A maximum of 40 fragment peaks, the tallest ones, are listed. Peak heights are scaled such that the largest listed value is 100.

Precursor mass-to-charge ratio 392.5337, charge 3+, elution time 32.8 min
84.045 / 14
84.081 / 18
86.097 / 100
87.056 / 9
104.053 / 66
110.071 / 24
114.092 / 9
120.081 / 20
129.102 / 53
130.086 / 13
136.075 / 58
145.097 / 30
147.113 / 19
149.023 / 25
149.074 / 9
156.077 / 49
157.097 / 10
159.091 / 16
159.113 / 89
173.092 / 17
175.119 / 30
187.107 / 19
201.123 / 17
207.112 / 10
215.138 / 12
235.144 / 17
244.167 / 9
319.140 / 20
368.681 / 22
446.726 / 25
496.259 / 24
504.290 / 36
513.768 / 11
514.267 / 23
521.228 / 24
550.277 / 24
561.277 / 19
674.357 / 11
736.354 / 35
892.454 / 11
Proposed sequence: MQELLNKYH
Estimated probability: 0.99
Alternatives: none
PTMs: none; Formula: C52H82N14O15S; Calculated mass: 1174.5805 Da; Intensity explained: 40%; Cleavages seen: 4 of 8; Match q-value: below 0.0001; Protein's organism: Nasonia vitripennis; Measured neutral mass: 1174.579 Da; Order not shown by the fragments: M1-L4, N6-K7
Peak assignments: L/I immonium at 86.10 | M immonium at 104.05 | Y immonium at 136.08 | y1 at 156.08 | H immonium at 110.07 | y8-17^2 at 514.27 | y2 at 319.14 | y4 at 561.28 | K-17 immonium at 84.08 | E-18 immonium at 84.05 | y8-18^2 at 513.77 | y5 at 674.36 | N immonium at 87.06

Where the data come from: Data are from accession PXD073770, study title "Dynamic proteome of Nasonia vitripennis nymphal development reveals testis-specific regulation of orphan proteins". Taxonomy: Nasonia vitripennis. Proteins were digested with trypsin. Instrument: Q Exactive HF.